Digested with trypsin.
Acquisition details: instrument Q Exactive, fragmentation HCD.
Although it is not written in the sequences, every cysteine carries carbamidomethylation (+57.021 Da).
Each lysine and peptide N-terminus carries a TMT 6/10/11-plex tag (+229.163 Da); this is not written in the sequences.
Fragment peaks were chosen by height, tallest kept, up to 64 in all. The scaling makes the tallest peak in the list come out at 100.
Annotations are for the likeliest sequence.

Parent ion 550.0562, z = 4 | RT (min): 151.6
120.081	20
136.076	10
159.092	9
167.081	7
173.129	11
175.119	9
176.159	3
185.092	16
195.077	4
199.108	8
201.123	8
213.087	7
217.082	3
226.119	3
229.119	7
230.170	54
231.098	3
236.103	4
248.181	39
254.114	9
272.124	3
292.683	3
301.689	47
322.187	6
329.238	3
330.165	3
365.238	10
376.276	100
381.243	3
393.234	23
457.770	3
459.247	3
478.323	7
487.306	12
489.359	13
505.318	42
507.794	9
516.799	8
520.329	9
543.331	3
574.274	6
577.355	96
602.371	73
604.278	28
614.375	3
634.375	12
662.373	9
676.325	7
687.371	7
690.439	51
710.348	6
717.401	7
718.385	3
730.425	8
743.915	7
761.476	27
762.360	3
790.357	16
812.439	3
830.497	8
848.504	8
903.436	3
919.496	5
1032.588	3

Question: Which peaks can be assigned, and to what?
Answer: Y immonium at 136.076; int TV-CO at 173.129; int DP-CO at 185.092; int TV at 201.123; int DP at 213.087; int TD at 217.082; int VE at 229.119; tag ion at 230.170; int ET at 231.098; y3-H2O++ at 292.683; y3++ at 301.689; int TVE at 330.165; a1 at 365.238; y1 at 376.276; b1 at 393.234; a2 at 478.323; y2-H2O at 487.306; y2 at 505.318; b3 at 577.355; y3 at 602.371; b4 at 690.439; y4 at 717.401; b5 at 761.476; b6-H2O at 830.497; b6 at 848.504; y6 at 919.496; b8-H2O at 1032.588

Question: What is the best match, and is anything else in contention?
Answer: {"YIAIASTTVETTDPEK": "high"}